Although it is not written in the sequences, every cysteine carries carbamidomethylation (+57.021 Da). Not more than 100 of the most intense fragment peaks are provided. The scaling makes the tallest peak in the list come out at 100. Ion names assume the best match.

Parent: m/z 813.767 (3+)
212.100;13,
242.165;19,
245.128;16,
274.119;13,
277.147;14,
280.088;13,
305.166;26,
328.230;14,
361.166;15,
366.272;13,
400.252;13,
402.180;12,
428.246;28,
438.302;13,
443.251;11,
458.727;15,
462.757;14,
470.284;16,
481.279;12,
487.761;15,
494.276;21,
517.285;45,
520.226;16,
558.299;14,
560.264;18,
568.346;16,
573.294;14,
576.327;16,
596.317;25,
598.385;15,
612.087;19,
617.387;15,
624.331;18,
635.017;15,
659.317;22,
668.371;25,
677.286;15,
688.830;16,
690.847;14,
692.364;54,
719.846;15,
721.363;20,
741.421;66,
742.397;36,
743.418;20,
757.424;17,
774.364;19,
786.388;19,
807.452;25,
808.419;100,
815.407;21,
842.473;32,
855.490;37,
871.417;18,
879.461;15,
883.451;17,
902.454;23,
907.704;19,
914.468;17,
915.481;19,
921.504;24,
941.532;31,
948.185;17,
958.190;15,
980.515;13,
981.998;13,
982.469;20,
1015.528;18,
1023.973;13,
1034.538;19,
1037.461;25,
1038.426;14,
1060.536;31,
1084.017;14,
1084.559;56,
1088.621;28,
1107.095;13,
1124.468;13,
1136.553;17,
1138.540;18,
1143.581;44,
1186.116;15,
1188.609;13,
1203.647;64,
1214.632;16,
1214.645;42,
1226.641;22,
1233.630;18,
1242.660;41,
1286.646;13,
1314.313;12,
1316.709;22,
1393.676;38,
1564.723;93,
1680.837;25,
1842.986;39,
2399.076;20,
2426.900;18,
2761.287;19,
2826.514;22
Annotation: 808.419: y7 | 921.504: y8 +L | 1084.559: y9 +Y | 742.397: b7 | 855.490: b8 +I | 428.246: b8++ | 1015.528: b9 +C | 1143.581: b10 +Q | 1242.660: b11 +V | 1680.837: y14-NH3 | 212.100: b2-H2O | 807.452: b14-H2O++
Suggested sequence: TQVGKEVICQVLYLGNVIDYK (0.90)
Modified residues: only the fixed ones
Elemental formula: C110H179N27O33S
Explained intensity: 20%
Cleavages seen: 8 of 20
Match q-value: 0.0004
Taxon: Mus musculus
Stretches of unproven order: T1-V7, G15-K21

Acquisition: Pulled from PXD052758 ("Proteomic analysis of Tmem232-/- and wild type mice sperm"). The sample derives from Mus musculus. Experimental condition: material: sperm from caudal epididymis; time: 8 weeks old; multiplexed genotypes: Tmem232 knockout and wild type. The protein sample was treated with trypsin for digestion. Analysis was carried out on timsTOF Pro. Fragment m/z values are singly charged equivalents where a charge could be assigned, and as recorded otherwise.